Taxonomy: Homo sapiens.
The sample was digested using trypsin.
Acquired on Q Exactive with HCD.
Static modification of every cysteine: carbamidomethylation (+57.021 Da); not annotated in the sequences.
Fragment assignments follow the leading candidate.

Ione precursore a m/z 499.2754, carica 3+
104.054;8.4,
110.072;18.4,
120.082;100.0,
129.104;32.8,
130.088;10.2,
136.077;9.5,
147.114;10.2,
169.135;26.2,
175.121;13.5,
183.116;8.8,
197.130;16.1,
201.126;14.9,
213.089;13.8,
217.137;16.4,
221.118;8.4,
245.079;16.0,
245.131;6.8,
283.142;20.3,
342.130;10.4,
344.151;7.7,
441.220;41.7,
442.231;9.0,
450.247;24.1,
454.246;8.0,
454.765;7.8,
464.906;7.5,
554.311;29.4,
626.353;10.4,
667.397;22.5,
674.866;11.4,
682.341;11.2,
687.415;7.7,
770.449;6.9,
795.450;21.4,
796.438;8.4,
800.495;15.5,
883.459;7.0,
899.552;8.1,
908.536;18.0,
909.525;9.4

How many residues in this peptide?
12 residues.

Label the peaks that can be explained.
y1 +R 175.121
y3 +HE 441.220
y3^2 221.118
y4 +I 554.311
y5 +L 667.397
y6 +Q 795.450
y7 +L 908.536
y7^2 454.765
y10^2 +DEV 626.353
y11^2 +P 674.866
y11^3 450.247
b2 +FP 245.131
a2 217.137
PD internal 213.089
DE internal 245.079
PDE internal 342.130
PDEVLQ internal 682.341
imm(H) 110.072
imm(F) 120.082

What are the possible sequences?
FPDEVLQLIHER
Estimated probability: 0.99